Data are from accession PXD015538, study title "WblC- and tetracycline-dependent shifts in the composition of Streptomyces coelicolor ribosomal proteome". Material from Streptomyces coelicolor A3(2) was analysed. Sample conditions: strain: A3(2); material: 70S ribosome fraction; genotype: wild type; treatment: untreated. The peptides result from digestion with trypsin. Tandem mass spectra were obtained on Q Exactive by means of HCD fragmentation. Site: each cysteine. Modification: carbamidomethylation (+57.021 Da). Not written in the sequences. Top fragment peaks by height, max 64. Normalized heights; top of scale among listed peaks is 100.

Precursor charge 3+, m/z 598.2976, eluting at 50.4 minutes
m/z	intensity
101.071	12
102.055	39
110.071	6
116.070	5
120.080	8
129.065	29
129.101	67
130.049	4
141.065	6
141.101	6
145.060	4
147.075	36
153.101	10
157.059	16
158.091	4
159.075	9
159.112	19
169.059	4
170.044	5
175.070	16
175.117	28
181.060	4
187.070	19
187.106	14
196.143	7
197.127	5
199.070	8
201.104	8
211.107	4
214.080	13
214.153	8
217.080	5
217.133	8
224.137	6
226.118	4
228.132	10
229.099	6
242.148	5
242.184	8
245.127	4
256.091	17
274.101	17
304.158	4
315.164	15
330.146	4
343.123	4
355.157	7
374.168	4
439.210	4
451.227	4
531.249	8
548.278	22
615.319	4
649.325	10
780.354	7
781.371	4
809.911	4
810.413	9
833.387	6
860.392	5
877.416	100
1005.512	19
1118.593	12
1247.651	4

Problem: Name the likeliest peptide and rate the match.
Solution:
- SSGESVQLKPMTPFER (confidence 0.99)

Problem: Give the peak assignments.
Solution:
- imm. Q, 101.071
- imm. E, 102.055
- imm. F, 120.080
- SG internal, 145.060
- a2, 147.075
- b2-H2O, 157.059
- y1-NH3, 158.091
- GE-CO internal, 159.075
- SV-CO internal, 159.112
- GE-H2O internal, 169.059
- b2, 175.070
- y1, 175.117
- GE internal, 187.070
- SV internal, 187.106
- ES-H2O internal, 199.070
- PM-CO internal, 201.104
- b3-H2O, 214.080
- QL-CO internal, 214.153
- ES internal, 217.080
- PF-CO internal, 217.133
- y3++, 226.118
- VQ internal, 228.132
- PM internal, 229.099
- QL internal, 242.148
- LK internal, 242.184
- PF internal, 245.127
- SGE-H2O internal, 256.091
- SGE internal, 274.101
- y2, 304.158
- SVQ internal, 315.164
- PMT internal, 330.146
- b4-H2O, 343.123
- PFE internal, 374.168
- y7++, 439.210
- y3, 451.227
- y4-NH3, 531.249
- y4, 548.278
- y10-NH3++, 615.319
- y5, 649.325
- y14++, 809.911
- y7-NH3, 860.392
- y7, 877.416
- y8, 1005.512
- y9, 1118.593

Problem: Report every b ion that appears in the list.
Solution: b2.

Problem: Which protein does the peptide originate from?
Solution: Jag (jag, Q7BUY9), residues 125 to 140.

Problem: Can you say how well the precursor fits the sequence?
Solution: A theoretical m/z of 598.3015 puts the error at -6.4 ppm.